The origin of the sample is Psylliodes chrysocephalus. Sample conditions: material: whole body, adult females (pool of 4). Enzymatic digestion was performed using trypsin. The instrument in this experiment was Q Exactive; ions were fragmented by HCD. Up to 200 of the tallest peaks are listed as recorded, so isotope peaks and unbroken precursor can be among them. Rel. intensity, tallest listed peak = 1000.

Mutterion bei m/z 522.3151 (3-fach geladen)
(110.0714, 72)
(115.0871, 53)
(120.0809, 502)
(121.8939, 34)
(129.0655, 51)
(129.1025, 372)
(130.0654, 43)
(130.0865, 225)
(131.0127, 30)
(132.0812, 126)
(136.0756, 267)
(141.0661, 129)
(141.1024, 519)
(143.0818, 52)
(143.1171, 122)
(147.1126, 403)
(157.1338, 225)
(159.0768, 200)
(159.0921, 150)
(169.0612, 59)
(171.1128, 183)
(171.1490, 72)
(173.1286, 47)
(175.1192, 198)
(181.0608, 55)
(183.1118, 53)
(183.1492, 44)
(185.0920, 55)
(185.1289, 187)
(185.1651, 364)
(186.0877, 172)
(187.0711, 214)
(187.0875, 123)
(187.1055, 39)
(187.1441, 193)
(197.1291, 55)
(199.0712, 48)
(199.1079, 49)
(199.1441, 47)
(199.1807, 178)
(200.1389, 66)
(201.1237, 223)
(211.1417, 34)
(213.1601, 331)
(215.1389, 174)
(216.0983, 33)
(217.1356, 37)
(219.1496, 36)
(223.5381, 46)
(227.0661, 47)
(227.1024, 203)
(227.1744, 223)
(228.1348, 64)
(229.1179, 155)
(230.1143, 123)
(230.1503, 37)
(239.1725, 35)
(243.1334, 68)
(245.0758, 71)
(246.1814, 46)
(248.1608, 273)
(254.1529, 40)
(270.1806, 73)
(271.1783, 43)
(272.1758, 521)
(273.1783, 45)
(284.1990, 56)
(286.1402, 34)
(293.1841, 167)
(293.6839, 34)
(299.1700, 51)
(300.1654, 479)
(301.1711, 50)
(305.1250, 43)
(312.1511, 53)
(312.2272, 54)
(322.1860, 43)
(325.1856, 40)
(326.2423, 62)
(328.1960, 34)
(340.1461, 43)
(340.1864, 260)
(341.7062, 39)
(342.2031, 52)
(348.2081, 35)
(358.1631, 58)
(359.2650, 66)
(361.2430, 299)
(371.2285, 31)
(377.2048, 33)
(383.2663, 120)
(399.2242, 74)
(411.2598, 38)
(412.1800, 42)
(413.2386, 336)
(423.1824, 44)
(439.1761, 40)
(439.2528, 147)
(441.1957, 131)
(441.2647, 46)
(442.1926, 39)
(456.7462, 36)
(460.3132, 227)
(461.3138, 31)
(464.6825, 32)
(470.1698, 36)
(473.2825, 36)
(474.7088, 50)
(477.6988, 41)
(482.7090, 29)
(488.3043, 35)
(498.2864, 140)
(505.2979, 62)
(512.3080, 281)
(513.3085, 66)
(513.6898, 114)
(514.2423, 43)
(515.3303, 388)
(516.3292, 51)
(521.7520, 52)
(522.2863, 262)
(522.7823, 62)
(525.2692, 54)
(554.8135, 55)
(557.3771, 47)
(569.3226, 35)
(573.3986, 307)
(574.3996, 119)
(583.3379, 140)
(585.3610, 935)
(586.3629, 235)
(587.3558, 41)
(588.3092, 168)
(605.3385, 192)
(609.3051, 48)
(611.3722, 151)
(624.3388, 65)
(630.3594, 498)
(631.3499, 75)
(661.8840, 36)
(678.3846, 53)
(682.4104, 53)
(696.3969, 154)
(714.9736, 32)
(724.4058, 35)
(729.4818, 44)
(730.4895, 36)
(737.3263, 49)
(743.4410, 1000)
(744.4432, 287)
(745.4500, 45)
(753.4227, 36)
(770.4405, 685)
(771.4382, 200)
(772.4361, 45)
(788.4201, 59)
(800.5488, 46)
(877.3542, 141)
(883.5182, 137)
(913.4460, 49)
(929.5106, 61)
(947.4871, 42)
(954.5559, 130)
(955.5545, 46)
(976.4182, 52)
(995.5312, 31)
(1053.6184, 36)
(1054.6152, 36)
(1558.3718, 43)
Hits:
  ADILVVAIGQPELVK (prob. 0.99)
Modified residues: none
Elemental formula: C72H125N17O21
Calculated mass: 1563.9236 Da
Share of listed intensity explained: 30%
Backbone bonds with an ion: 11 of 14
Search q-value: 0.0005
Organism: Psylliodes chrysocephalus
Fragment annotation:
y1-18	129.10
y1-17	130.09
y1	147.11
a2	159.08
b2-18	169.06
b2	187.07
y2	246.18
VVA internal	270.18
VAI internal	284.20
y5(2+)	293.18
y5(2+) 13C	293.68
IGQ internal	299.17
LVV internal	312.23
ILV internal	326.24
PEL internal	340.19
DIL internal	342.20
y6-18(2+)	348.21
y3	359.27
LVVA internal	383.27
GQPE internal	412.18
b4	413.24
PELV internal	439.25
y4	488.30
b5	512.31
b5 13C	513.31
y5	585.36
y5 13C	586.36
b6	611.37
b7	682.41
y6-17	696.40
y7	770.44
y7 13C	771.44
y7 13C2	772.44
y8	883.52
y9	954.56
y9 13C	955.55
y10	1053.62
y10 13C	1054.62